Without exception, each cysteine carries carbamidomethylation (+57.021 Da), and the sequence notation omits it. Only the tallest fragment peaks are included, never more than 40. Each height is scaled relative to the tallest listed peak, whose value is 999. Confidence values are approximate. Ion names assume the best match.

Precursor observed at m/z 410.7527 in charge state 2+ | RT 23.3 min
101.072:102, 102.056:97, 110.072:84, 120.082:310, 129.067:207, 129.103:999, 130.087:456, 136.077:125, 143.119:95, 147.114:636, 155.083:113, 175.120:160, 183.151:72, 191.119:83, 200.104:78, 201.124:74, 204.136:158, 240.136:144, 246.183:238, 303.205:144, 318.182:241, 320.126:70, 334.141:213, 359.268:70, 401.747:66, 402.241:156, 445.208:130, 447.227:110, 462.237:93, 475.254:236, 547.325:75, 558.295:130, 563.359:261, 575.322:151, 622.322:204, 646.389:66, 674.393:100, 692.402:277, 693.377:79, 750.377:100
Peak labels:
102.056  immonium E
120.082  immonium F
129.103  y(1)-H2O
130.087  y(1)-NH3
147.114  y(1)
240.136  b(2)-H2O
246.183  y(2)
318.182  internal GFL
334.141  internal EGF
359.268  y(3)
401.747  parent-H2O++
402.241  parent-NH3++
445.208  b(4)-NH3
447.227  internal EGFL
462.237  b(4)
547.325  a(5)
558.295  b(5)-NH3
563.359  y(5)
575.322  b(5)
646.389  a(6)
674.393  b(6)
692.402  y(6)
Proposed peptide: KEGFLVK
Conf.: confident
Could also be: n/a
PTMs: none | Molecular formula: C39H65N9O10 | Theoretical neutral mass: 819.4854 Da | Intensity explained: 70% | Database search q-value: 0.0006 | Measured neutral mass: 819.491 Da | Peptide ends: one end was not made by the enzyme

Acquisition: The sample: run type: standard; material: synthetic tryptic peptide pool. The peptide ions were fragmented by HCD; the mass spectrometer was Orbitrap Fusion ETD. Source: synthetic peptides.